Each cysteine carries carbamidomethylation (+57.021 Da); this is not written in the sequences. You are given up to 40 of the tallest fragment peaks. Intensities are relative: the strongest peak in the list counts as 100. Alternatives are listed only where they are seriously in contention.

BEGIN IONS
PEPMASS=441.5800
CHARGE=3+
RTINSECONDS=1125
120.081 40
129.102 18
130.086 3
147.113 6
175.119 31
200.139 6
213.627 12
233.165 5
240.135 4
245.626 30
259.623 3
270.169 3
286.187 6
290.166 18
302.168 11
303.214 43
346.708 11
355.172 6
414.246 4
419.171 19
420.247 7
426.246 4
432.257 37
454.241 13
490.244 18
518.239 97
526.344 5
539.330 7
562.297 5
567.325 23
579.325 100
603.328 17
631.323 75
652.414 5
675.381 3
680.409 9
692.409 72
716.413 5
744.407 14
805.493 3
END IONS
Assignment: M(ox)RDVILFEKR
Reliability: almost certain, 99%
Mods: oxidation on M1; Matched intensity: 85%; From protein: Plasminogen (Plg, P20918); Position in protein: 88-97
Marked peaks: 120.081 is Imm-F, 175.119 is y1+, 259.623 is b4++, 286.187 is y2-NH3+, 290.166 is y4++, 303.214 is y2+, 346.708 is y5++, 355.172 is b3-CH4SO+, 414.246 is y3-H2O+, 419.171 is b3+, 420.247 is prec-CH4SO+++, 432.257 is y3+, 454.241 is b4-CH4SO+, 490.244 is a4+, 518.239 is b4+, 562.297 is y4-NH3+, 567.325 is b5-CH4SO+, 579.325 is y4+, 603.328 is a5+, 631.323 is b5+, 675.381 is y5-NH3+, 680.409 is b6-CH4SO+, 692.409 is y5+, 716.413 is a6+, 744.407 is b6+, 805.493 is y6+

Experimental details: Species: Mus musculus. The protease used was trypsin. Fragmentation method: HCD.